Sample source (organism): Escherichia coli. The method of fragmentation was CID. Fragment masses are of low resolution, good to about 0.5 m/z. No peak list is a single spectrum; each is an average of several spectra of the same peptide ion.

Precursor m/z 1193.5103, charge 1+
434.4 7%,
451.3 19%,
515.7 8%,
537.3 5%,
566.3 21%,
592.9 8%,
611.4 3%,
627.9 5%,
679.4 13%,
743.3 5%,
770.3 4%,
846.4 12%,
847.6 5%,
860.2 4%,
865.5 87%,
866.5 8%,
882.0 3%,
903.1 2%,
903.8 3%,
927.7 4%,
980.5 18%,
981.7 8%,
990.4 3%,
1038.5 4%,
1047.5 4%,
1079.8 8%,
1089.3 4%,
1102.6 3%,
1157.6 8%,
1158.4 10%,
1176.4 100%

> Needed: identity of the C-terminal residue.
Lysine (K).

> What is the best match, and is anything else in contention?
1) NVDGEIDC(+57.02)SGK (confidence 99%)

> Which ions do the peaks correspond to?
451.3 = y4, 566.3 = y5, 679.4 = y6, 865.5 = y8, 866.5 = y8 iso1, 980.5 = y9, 1047.5 = b10

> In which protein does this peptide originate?
Probable phosphatase YcdX (ycdX, P75914), residues 78 to 88.